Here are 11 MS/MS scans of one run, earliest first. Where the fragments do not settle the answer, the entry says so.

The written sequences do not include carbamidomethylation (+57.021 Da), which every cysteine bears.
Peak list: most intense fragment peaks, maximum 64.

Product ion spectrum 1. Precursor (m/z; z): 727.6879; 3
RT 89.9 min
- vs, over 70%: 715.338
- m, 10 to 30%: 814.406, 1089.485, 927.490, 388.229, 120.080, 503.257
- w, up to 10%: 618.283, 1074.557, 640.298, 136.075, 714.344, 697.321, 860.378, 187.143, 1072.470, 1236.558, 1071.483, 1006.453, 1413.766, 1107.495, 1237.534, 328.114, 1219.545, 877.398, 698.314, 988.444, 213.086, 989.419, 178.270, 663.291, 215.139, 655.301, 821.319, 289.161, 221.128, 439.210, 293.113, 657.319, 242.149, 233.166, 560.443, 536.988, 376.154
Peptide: QLATNEGYETFIVPDDVGGR
Certainty: 99%
Calculated mass: 2180.0386 Da | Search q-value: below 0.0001
Peak assignments:
289.161  y3
388.229  y4
503.257  y5
618.283  y6
715.338  y7
814.406  y8
927.490  y9
1074.557  y10
242.149  b2
657.319  b6
714.344  b7
877.398  b8
1006.453  b9
1107.495  b10
698.314  y7-NH3
640.298  b6-NH3
697.321  b7-NH3
860.378  b8-NH3
988.444  b9-H2O
989.419  b9-NH3
1089.485  b10-H2O
1236.558  b11-H2O
1237.534  b11-NH3
213.086  internal PD
293.113  internal YE
328.114  internal PDD
120.080  imm(F)
136.075  imm(Y)

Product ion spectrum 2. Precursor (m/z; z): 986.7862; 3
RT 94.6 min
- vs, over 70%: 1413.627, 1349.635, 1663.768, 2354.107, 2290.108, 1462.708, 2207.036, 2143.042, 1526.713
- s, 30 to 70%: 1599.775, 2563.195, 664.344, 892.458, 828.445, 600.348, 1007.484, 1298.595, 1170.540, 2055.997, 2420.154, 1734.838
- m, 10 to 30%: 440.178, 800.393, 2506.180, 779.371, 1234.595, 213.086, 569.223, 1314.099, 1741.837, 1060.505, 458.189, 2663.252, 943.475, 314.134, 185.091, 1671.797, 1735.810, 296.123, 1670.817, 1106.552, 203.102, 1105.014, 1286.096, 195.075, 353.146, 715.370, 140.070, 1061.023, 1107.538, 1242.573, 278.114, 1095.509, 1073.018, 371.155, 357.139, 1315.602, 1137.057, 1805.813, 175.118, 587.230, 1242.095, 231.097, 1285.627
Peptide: ETTGSEFSSNLAAHIDQYDIDAM(ox)TGIR
Certainty: 99%
Calculated mass: 2957.3349 Da | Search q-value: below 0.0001
Peak assignments:
175.118  y1
664.344  y6
779.371  y7
892.458  y8
1007.484  y9
1170.540  y10
1298.595  y11
1413.627  y12
1526.713  y13
1663.768  y14
1060.505  y19 2+
2207.036  y20
2354.107  y21
1314.099  y24 2+
231.097  b2
600.348  y6-CH4SO
715.370  y7-CH4SO
1106.552  y10-CH4SO
1349.635  y12-CH4SO
1462.708  y13-CH4SO
1599.775  y14-CH4SO
1670.817  y15-CH4SO
1741.837  y16-CH4SO
2055.997  y19-CH4SO
2143.042  y20-CH4SO
1095.509  y20-NH3 2+
2290.108  y21-CH4SO
2506.180  y23-CH4SO
2563.195  y24-CH4SO
213.086  b2-H2O
314.134  b3-H2O
371.155  b4-H2O
458.189  b5-H2O
587.230  b6-H2O
203.102  a2

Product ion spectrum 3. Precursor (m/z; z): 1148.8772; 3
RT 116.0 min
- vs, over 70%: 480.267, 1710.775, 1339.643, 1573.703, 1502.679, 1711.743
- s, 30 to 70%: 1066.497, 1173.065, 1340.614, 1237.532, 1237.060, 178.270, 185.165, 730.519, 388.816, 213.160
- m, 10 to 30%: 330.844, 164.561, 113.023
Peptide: VLNDDFGLVEGLM(ox)TTIHAYTGDQNTQDAPHR
Certainty: 60%
Peak assignments:
480.267  y4
1066.497  y9
1502.679  y13
1573.703  y14
1710.775  y15
213.160  b2
185.165  a2

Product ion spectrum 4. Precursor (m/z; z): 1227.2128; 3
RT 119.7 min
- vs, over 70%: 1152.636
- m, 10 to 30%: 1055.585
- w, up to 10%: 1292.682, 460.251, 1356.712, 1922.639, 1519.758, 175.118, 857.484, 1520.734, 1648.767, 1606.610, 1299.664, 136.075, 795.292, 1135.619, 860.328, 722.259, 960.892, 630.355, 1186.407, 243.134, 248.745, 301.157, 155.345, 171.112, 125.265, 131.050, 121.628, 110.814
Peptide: AQGNDEAHEMDEDYIEALEYGM(ox)PPTGGLGIGIDR
Certainty: 90%
Calculated mass: 3678.6090 Da | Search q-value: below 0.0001
Peak assignments:
175.118  y1
460.251  y4
630.355  y6
857.484  y9
1055.585  y11
1152.636  y12
1299.664  y13
1519.758  y15
1135.619  y12-NH3
171.112  internal GL
243.134  internal IE
136.075  imm(Y)

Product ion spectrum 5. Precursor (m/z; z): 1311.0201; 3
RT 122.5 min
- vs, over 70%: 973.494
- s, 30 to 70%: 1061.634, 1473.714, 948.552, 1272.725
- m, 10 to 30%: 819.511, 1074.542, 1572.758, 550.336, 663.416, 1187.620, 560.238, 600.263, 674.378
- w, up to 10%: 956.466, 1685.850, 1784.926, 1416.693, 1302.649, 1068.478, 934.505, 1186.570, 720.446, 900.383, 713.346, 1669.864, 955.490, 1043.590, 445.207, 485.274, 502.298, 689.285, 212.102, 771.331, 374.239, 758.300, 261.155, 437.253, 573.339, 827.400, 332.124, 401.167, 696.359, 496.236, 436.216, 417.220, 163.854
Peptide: VLSHILGVELPNPSM(ox)IDESVVIVGNDLTPSDTAQLNK
Certainty: 99%
Calculated mass: 3930.0296 Da | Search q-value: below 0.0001
Peak assignments:
261.155  y2
374.239  y3
502.298  y4
573.339  y5
674.378  y6
973.494  y9
1074.542  y10
1187.620  y11
1302.649  y12
1416.693  y13
1473.714  y14
1572.758  y15
1685.850  y16
1784.926  y17
437.253  b4
550.336  b5
663.416  b6
720.446  b7
819.511  b8
948.552  b9
1061.634  b10
1272.725  b12
485.274  y4-NH3
955.490  y9-H2O
956.466  y9-NH3
212.102  internal PN
332.124  internal PSM(ox)
401.167  internal TPSD
445.207  internal PSM(ox)I
560.238  internal PSM(ox)ID
600.263  internal PSDTAQ

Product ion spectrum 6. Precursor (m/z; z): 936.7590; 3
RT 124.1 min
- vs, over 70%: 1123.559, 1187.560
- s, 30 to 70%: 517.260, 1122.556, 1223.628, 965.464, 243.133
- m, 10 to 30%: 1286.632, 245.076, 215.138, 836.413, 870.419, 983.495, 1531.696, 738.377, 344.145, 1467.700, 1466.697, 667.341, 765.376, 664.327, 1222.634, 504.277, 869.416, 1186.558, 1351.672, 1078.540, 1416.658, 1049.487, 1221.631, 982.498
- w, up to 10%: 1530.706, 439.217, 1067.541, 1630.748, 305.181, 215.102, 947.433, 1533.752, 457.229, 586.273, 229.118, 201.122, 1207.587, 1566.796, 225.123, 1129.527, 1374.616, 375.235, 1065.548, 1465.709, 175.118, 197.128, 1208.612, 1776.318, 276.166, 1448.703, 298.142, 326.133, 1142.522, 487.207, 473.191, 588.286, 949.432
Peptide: EDVMDGVEHM(ox)ITDIEIEATFPDGTK
Certainty: 55%
Alternatives: EDVM(ox)DGVEHMITDIEIEATFPDGTK (35%)
The fragments leave the site open.
Peak assignments (first sequence):
305.181  y3
517.260  y5
664.327  y6
765.376  y7
836.413  y8
965.464  y9
1078.540  y10
1207.587  y11
245.076  b2
344.145  b3
326.133  b3-H2O

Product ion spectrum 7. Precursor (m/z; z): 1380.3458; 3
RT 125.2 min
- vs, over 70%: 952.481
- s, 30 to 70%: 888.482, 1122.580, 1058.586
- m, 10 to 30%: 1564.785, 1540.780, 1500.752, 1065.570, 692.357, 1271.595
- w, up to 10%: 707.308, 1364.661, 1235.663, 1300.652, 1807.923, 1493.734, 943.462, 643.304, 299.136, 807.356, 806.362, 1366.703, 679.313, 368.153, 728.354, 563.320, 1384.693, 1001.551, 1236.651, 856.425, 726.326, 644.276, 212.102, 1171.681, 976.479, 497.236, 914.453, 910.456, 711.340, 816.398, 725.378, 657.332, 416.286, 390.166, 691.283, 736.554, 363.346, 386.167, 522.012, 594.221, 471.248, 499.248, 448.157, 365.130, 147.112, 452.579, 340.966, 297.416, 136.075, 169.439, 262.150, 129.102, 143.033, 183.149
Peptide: LAQESPVNADM(ox)VIGVPNSSLSAASGYAEEIGLPYEM(ox)GLVK
Certainty: 90%
Calculated mass: 4138.0126 Da | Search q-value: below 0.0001
Peak assignments:
147.112  y1
416.286  y4
563.320  y5
692.357  y6
952.481  y8
1065.570  y9
1122.580  y10
1235.663  y11
1493.734  y13
1564.785  y14
725.378  b7
910.456  b9
1271.595  b12
1384.693  b13
1540.780  b15
129.102  y1-H2O
888.482  y8-CH4SO
1058.586  y10-CH4SO
212.102  internal PN
299.136  internal PNS
386.167  internal PNSS
390.166  internal PYE
497.236  internal PVNAD
499.248  internal PNSSL
594.221  internal PYEM(ox)G
707.308  internal PYEM(ox)GL
136.075  imm(Y)

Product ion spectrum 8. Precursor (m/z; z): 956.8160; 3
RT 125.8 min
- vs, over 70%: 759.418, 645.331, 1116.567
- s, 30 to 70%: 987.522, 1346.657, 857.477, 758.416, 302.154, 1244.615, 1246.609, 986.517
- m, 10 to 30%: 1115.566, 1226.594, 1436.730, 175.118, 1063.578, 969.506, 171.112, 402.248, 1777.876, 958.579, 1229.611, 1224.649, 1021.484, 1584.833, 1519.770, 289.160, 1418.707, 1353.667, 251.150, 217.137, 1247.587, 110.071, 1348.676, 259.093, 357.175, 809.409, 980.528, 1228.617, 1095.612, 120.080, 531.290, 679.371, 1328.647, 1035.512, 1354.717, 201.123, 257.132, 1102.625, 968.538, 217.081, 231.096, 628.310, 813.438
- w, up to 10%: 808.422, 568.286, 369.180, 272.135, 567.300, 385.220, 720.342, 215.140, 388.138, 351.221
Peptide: IGMISEIVHLEETATEEEVLNELNR
Certainty: 99%
Calculated mass: 2867.4223 Da | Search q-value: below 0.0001
Peak assignments:
175.118  y1
289.160  y2
402.248  y3
531.290  y4
645.331  y5
758.416  y6
857.477  y7
986.517  y8
1115.566  y9
1244.615  y10
171.112  b2
302.154  b3
980.528  b9
272.135  y2-NH3
385.220  y3-NH3
628.310  y5-NH3
969.506  y8-NH3
1226.594  y10-H2O
1328.647  y11-NH3
357.175  internal LNE
388.138  internal EEE
110.071  imm(H)

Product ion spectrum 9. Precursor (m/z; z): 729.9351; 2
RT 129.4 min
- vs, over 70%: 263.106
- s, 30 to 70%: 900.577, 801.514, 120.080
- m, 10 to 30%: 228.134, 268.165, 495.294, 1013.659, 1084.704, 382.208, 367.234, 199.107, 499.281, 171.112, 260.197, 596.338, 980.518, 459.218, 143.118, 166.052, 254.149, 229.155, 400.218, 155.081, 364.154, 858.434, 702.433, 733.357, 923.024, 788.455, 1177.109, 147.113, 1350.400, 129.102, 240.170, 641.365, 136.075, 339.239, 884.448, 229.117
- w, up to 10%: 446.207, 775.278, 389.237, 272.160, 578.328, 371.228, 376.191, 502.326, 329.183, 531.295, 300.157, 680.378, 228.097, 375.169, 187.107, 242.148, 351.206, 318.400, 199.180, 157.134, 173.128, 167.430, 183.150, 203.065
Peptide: GGLM(ox)ALVVSLIELK
Certainty: 99%
Calculated mass: 1457.8527 Da | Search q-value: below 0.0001
Peak assignments:
147.113  y1
260.197  y2
389.237  y3
502.326  y4
702.433  y6
801.514  y7
900.577  y8
1013.659  y9
1084.704  y10
228.134  b3
375.169  b4
446.207  b5
129.102  y1-H2O
371.228  y3-H2O
382.208  b5-CH4SO
495.294  b6-CH4SO

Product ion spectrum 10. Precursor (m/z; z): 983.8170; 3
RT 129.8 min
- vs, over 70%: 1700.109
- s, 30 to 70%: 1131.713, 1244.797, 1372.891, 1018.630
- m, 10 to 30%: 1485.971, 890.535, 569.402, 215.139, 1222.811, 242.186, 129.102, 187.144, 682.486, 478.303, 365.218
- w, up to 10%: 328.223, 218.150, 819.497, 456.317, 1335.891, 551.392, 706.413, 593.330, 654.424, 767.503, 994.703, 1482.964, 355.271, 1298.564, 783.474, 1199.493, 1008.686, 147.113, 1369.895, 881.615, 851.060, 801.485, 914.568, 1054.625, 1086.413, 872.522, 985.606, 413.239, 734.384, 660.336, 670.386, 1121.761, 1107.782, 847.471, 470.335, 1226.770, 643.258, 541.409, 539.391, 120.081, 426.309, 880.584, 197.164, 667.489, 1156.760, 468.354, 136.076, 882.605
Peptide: VHDDFNENDLVLGEYAATVIGM(ox)EILR
Certainty: 60%
Peak assignments:
734.384  y6
847.471  y7
1086.413  b9
1199.493  b10
1298.564  b11
660.336  y5-NH3
670.386  y6-CH4SO
783.474  y7-CH4SO
1054.625  y10-CH4SO
120.081  imm(F)
136.076  imm(Y)

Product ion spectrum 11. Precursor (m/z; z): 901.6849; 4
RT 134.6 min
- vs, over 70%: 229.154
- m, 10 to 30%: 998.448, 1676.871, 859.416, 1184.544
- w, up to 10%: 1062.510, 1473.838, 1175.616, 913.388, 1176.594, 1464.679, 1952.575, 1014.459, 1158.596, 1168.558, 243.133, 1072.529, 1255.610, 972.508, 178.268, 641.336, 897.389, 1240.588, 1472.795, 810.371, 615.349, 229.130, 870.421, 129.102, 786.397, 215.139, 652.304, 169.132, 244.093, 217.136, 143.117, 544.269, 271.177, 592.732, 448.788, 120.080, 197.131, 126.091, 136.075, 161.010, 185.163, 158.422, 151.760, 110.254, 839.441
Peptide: LMEATLEAITFDELVGIQDM(ox)GAAGLTSSSSEMAAK
Certainty: 55%
Peak assignments:
810.371  y8
897.389  y9
998.448  y10
1168.558  y12
859.416  b8
972.508  b9
1464.679  b13
1676.871  b15
129.102  y1-H2O
271.177  y3-H2O
641.336  b6-H2O
217.136  a2
120.080  imm(F)

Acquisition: The sample was obtained from Staphylococcus aureus. For digestion, trypsin was used. The mass spectrometer was Orbitrap Fusion Lumos.